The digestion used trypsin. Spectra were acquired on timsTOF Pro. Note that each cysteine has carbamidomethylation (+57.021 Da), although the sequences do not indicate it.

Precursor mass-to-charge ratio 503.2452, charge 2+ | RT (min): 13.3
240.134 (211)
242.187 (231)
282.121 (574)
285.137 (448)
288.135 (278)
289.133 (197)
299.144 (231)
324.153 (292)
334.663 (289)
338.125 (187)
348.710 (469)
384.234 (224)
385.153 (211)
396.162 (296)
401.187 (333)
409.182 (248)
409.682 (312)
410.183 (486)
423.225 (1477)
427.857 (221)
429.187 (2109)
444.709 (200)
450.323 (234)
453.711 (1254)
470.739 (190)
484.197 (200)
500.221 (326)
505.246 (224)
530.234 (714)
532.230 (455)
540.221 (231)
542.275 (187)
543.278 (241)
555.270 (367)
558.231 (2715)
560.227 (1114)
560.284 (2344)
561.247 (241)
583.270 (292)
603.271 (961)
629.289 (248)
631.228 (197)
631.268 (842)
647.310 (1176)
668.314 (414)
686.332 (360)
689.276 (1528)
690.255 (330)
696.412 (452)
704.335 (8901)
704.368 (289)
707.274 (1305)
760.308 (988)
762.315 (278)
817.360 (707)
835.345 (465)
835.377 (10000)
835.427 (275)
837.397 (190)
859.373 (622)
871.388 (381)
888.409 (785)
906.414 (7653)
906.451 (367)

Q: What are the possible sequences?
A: VAMGSHFEK (confident, 99%)

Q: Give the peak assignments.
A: 423.225 (y3+); 560.284 (y4+); 647.310 (y5+); 704.335 (y6+); 835.377 (y7+); 906.414 (y8+); 453.711 (y8++); 583.270 (b6+); 859.373 (b8+); 542.275 (y4-H2O+); 686.332 (y6-H2O+); 817.360 (y7-H2O+); 409.182 (y7-H2O++); 409.682 (y7-NH3++); 888.409 (y8-H2O+); 444.709 (y8-H2O++); 555.270 (a6+); 282.121 (internal GSH); 285.137 (internal HF); 429.187 (internal GSHF)

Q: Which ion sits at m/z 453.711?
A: mz=453.711; ion=y8++; description=the last 8 residues (AMGSHFEK), charge 2+

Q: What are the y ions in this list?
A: y3, y4, y5, y6, y7 and y8.